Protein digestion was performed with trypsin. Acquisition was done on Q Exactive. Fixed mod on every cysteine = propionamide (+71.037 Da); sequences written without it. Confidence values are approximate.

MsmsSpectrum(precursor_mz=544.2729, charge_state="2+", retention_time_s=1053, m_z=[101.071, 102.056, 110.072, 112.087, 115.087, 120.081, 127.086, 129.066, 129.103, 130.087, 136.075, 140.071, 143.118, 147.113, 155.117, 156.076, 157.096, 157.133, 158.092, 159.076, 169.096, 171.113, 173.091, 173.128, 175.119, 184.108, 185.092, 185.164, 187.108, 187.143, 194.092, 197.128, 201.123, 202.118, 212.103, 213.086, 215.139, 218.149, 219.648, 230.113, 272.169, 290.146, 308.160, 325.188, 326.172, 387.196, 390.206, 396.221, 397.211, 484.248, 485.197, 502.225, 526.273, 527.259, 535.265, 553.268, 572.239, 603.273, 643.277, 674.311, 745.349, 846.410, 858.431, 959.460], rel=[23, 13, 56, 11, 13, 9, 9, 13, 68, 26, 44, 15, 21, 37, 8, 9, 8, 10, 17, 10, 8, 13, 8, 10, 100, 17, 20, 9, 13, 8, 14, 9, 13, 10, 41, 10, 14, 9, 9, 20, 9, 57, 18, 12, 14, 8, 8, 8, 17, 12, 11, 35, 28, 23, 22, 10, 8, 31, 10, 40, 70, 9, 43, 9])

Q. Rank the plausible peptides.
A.
1. QTIAATPDDR (confidence 99%)

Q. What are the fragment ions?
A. 175.119 is y1, 290.146 is y2, 502.225 is y4, 603.273 is y5, 674.311 is y6, 745.349 is y7, 858.431 is y8, 230.113 is b2, 158.092 is y1-NH3, 485.197 is y4-NH3, 212.103 is b2-H2O, 213.086 is b2-NH3, 325.188 is b3-H2O, 326.172 is b3-NH3, 396.221 is b4-H2O, 397.211 is b4-NH3, 101.071 is a1, 202.118 is a2, 535.265 is prec-H2O^2+, 173.091 is internal-AT, 187.143 is internal-TI-CO, 197.128 is internal-TI-H2O, 215.139 is internal-TI, 112.087 is imm R-NH3

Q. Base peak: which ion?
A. m/z 175.119, ion y1, the last residue (R), charge 1+.

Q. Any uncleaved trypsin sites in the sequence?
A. Count: 0.